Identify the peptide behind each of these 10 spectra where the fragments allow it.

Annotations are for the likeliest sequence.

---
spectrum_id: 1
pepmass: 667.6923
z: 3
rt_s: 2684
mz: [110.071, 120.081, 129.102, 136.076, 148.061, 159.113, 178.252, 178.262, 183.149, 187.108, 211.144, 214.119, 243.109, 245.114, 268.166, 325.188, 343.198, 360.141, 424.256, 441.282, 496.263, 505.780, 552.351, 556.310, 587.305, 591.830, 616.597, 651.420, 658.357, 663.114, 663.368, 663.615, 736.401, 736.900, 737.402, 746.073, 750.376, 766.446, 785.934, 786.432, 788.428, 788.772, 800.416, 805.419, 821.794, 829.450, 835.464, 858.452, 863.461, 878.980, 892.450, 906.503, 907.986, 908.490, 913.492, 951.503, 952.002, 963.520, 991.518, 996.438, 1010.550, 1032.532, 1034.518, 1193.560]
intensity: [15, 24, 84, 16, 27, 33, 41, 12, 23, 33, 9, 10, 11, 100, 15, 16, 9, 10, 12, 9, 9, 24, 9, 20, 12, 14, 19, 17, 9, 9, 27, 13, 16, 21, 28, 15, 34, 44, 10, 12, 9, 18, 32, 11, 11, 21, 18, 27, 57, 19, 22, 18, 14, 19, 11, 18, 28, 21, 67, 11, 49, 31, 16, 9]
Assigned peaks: nothing assigned
Proposed peptides: unassigned

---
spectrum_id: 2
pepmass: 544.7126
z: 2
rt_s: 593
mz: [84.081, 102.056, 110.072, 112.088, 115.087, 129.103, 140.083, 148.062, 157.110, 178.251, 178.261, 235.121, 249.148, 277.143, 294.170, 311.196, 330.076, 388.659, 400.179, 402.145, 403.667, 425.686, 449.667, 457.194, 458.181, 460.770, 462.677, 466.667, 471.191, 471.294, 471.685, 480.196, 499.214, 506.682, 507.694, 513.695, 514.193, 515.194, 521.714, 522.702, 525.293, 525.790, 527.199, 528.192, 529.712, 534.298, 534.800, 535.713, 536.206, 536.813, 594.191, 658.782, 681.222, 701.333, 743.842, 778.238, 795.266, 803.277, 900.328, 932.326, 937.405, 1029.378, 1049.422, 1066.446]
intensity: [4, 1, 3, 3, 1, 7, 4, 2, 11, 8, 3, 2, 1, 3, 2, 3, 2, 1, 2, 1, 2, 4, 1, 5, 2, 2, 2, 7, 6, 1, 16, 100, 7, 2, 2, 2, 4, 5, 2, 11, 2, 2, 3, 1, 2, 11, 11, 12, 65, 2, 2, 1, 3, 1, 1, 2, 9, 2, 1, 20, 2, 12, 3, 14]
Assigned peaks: imm. H 110.072, imm. R-17 112.088, b2-17 277.143, b2 294.170, y2 330.076, y7(2+) 466.667, parent-18(2+) 535.713, parent-17(2+) 536.206, y4 594.191, y5 681.222, y6-17 778.238, y6 795.266, y7 932.326
Proposed peptides: {"RHNSYTC(cam)E, carrying a sodium ion in place of a proton (+21.982 Da) at an undetermined site": "more likely than not"}

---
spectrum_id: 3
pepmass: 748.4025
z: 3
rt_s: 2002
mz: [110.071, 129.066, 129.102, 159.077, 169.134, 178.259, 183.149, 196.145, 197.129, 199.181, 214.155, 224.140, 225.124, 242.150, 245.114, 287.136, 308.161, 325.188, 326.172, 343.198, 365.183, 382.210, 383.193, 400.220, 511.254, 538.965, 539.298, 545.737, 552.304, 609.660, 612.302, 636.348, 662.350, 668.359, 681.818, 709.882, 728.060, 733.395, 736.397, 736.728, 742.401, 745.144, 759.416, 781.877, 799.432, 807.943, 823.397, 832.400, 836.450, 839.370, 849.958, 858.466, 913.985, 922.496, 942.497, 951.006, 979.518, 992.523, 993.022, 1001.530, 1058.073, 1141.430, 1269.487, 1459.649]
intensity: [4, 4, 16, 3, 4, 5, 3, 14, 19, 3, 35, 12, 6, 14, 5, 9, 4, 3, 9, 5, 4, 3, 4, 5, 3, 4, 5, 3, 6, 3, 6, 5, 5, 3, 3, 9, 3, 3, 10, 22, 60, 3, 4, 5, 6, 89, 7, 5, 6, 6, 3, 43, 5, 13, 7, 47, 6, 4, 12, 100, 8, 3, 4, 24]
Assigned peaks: int. TG 159.077, int. PV-28 169.134, int. PV 197.129, a2 214.155, b2-18 224.140, b2-17 225.124, b2 242.150, int. TGQ 287.136, b3-18 325.188, b3-17 326.172, b3 343.198, b4-18 382.210, b4-17 383.193, b4 400.220, b5-17 511.254, b6-17 612.302, y11(2+) 636.348, y12(2+) 709.882, parent-18(3+) 742.401, y13(2+) 759.416, y14-17(2+) 799.432, y14(2+) 807.943, y15-17(2+) 849.958, y15(2+) 858.466, y16-17(2+) 913.985, y16(2+) 922.496, y17-17(2+) 942.497, y17(2+) 951.006, y18-18(2+) 992.523, y18-17(2+) 993.022, y18(2+) 1001.530, y19(2+) 1058.073
Proposed peptides: {"QLTGQTPVFSKARYTVRSFG": "highly likely"}
Protein's organism: Homo sapiens
Cleavage: one end was not made by the enzyme
Order not shown by the fragments: S10-G20

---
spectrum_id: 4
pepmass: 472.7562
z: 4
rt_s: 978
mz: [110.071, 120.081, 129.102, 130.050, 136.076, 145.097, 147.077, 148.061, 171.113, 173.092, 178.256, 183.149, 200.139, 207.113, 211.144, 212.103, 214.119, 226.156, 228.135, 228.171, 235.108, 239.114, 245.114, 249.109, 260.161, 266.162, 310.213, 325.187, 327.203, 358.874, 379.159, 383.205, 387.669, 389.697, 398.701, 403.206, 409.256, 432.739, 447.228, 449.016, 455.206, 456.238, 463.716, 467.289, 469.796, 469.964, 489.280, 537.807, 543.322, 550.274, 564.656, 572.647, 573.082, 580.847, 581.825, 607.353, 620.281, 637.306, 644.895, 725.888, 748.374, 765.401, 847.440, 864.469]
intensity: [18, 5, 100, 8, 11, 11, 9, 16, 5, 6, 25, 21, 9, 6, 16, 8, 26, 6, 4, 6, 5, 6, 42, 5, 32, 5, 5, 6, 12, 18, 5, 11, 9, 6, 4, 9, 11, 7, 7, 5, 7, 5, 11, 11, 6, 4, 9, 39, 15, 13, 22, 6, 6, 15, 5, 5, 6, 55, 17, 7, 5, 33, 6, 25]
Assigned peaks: imm. H 110.071, imm. F 120.081, a2 145.097, b2 173.092, int. PIV 310.213, y9(3+) 358.874, y6(2+) 383.205, b8-18(2+) 398.701, y3 403.206, y7(2+) 432.739, b9-18(2+) 447.228, b9(2+) 456.238, y8(2+) 489.280, y9(2+) 537.807, y4 550.274, y15(3+) 572.647, y5-17 620.281, y5 637.306, y13(2+) 725.888, y6-17 748.374, y6 765.401, y7-17 847.440, y7 864.469
Proposed peptides: {"ATHKTSTSPIVKSFNRN": "almost certain"}
Cleavage: one end was not made by the enzyme
Order not shown by the fragments: A1-T2, H3-K4, T5-S8, N15-N17

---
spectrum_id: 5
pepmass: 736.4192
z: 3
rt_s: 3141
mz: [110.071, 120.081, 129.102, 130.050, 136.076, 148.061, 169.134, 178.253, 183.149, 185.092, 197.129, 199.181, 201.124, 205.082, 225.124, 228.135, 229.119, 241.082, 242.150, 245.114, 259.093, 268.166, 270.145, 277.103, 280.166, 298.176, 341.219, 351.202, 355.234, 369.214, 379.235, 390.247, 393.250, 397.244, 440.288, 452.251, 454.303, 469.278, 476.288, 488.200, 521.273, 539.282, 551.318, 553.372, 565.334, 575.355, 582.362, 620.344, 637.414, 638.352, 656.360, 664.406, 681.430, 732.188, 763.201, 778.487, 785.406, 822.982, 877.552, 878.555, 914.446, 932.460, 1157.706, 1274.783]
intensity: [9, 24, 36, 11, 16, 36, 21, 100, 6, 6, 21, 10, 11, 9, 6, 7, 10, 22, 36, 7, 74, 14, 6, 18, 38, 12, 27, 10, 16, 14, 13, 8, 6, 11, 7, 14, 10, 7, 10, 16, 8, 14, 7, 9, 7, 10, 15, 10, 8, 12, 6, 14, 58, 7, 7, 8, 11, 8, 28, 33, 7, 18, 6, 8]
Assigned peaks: y1-18 130.050, y1 148.061, b2-17 225.124, b2 242.150, y2-18 259.093, int. PVA 268.166, y2 277.103, int. PVT-18 280.166, int. PVT 298.176, int. QLV 341.219, b3 355.234, int. PVAT 369.214, int. VPVP 393.250, int. VPVT 397.244, int. LVQV 440.288, b4 454.303, int. QLVQ 469.278, b5-17 565.334, b5 582.362, b6-17 664.406, b6 681.430, b7 778.487, b8 877.552, b8+i 878.555, y9-18 914.446, y9 932.460
Proposed peptides: {"LQLVQVPVPVTVPVATTSVEE selected as M+2": "almost certain"}
Protein's organism: Homo sapiens
Order not shown by the fragments: L1-Q2, P9-V12, P13-V19

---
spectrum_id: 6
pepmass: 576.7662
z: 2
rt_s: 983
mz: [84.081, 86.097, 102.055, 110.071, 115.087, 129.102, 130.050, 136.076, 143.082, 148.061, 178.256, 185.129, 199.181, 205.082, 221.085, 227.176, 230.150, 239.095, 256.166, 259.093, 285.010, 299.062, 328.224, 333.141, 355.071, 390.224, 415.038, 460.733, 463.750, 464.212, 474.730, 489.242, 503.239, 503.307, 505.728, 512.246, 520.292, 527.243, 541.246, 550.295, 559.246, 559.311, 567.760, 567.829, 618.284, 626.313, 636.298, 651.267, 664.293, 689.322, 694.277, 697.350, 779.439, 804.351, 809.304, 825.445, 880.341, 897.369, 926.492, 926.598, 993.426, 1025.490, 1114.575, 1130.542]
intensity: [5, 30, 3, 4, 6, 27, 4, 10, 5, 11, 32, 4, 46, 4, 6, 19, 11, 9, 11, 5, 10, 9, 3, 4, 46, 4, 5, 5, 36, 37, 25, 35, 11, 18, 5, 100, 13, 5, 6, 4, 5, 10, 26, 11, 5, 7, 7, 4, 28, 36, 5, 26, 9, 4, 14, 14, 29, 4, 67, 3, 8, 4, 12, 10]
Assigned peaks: imm. L/I 86.097, imm. E 102.055, a2 115.087, y1-18 130.050, b2 143.082, y1 148.061, y2 205.082, b3 256.166, b5 464.212, b9(2+) 474.730, y4 489.242, b10(2+) 503.239, y9(2+) 505.728, y10(2+) 541.246, parent-18(2+) 567.760, y5 618.284, a7 636.298, b7 664.293, y6 689.322, y7-17 809.304, y8-17 880.341, y8 897.369, y9-17 993.426
Proposed peptides: {"AAIADAEQRGE + a sodium ion in place of a proton (+21.982 Da) (site open)": "highly likely"}

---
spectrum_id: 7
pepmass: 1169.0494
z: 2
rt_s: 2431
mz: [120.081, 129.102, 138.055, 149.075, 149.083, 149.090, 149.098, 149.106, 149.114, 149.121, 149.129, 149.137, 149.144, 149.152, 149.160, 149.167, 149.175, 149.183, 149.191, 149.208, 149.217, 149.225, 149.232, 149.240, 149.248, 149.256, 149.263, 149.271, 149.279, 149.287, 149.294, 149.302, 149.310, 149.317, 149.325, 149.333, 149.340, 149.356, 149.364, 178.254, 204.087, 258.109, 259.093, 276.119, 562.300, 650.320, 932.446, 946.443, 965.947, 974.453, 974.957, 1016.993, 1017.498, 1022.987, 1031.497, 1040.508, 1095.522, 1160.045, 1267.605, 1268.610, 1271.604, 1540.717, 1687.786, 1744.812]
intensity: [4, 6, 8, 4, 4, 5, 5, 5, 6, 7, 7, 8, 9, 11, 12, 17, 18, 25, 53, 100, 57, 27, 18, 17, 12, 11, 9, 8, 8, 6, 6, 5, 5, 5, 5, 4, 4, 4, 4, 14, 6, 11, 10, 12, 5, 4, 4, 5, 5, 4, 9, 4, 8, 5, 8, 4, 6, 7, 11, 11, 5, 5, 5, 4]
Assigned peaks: imm. F 120.081, y2-18 258.109, y2-17 259.093, y2 276.119, b4 562.300, y6 650.320, b16(2+) 946.443, b17-18(2+) 965.947, b17(2+) 974.957, y18(2+) 1022.987, b18(2+) 1031.497, b19(2+) 1095.522, parent-18(2+) 1160.045, b10 1267.605, b10+i 1268.610, b13 1540.717, b14 1687.786, b15 1744.812
Proposed peptides: {"YELRKNNFSDTGN(deam)FGFGIQE": "about even", "YELRKNN(deam)FSDTGNFGFGIQE": "less likely", "YELRKN(deam)NFSDTGNFGFGIQE": "less likely"}
Protein's organism: Homo sapiens

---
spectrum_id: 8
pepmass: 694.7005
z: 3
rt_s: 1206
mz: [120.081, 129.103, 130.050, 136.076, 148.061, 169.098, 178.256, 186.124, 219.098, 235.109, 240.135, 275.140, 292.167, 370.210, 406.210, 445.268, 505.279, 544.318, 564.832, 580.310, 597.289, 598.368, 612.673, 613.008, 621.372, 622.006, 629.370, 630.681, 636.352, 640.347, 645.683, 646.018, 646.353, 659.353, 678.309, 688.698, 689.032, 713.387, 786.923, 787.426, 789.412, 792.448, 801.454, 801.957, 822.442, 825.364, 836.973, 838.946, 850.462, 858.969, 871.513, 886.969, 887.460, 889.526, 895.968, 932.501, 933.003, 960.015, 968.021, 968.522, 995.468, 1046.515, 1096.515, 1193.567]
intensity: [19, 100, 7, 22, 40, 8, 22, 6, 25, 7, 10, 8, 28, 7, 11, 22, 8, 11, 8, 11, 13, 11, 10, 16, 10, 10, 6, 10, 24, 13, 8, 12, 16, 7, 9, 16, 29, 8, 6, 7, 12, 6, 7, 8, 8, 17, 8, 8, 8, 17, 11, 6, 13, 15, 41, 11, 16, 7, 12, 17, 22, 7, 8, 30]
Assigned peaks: imm. F 120.081, y1-18 130.050, imm. Y 136.076, y1 148.061, y2 219.098, b2-17 275.140, b2 292.167, b3 406.210, b7(2+) 445.268, b4 505.279, b9(2+) 544.318, y11(2+) 597.289, b11(2+) 629.370, y17(3+) 640.347, parent-18(3+) 688.698, parent-17(3+) 689.032, y14(2+) 789.412, b14-18(2+) 792.448, b14(2+) 801.454, b14(2+)+i 801.957, y7 825.364, y15(2+) 838.946, b15-17(2+) 850.462, b15(2+) 858.969, b7-18 871.513, y16-18(2+) 886.969, y16-17(2+) 887.460, b7 889.526, y16(2+) 895.968, b16(2+) 932.501, b16(2+)+i 933.003, y17(2+) 960.015, b17(2+) 968.021, b17(2+)+i 968.522, y9 995.468, y10 1096.515, y11 1193.567
Proposed peptides: {"YKNVKKQPTGLSKEDFAE": "almost certain"}
Protein's organism: Homo sapiens
Cleavage: one end was not made by the enzyme
Order not shown by the fragments: K5-Q7, G10-L11, S12-E14

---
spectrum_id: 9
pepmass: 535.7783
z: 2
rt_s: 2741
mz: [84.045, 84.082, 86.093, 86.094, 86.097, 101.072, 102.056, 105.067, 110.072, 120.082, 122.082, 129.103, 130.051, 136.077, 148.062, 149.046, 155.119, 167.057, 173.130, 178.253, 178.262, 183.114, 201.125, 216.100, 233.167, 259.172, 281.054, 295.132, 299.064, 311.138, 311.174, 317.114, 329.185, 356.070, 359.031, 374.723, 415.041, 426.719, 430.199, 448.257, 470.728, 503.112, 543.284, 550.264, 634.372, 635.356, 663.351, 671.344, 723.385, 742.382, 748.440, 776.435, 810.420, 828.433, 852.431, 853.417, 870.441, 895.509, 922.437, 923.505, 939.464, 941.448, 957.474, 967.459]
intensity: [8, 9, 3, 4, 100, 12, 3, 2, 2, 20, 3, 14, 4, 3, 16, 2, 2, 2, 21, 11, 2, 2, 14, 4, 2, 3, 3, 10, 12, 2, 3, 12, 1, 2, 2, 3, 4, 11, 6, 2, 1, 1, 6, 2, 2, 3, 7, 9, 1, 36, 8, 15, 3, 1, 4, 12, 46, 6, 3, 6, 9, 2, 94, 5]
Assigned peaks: nothing assigned
Proposed peptides: none found

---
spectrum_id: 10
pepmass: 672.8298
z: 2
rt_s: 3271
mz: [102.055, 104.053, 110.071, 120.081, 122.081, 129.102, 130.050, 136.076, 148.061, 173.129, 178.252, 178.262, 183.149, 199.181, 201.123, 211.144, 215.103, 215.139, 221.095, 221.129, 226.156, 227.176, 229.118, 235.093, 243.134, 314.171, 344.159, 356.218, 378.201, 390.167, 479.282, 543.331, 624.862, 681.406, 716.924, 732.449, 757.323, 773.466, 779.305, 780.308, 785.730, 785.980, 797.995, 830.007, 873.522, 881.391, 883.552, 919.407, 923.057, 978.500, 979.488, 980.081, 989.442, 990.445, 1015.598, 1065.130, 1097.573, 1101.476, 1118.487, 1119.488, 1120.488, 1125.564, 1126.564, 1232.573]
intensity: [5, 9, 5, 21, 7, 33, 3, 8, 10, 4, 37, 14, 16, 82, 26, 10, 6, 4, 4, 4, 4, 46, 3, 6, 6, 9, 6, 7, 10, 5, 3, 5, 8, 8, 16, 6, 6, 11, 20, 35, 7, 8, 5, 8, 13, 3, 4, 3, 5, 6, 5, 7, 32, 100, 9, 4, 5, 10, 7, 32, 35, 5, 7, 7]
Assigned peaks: imm. E 102.055, imm. M 104.053, imm. F 120.081, imm. Y 136.076, a2 199.181, y2 221.095, b2 227.176, b3 356.218, y6 779.305, y8 989.442, y9 1118.487
Proposed peptides: {"LLEPIPYEFMA with a sodium ion in place of a proton (+21.982 Da); the site is not settled": "about even"}

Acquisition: Derived from Homo sapiens. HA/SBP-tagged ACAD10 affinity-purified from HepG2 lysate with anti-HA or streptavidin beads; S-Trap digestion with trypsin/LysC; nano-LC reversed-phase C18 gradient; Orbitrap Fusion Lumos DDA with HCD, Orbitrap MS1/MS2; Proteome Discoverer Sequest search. Sample details: material: cell lysate affinity pull-down; extract: anti-HA pull-down. MS2 spectra: HCD, acquired on Orbitrap Fusion Lumos.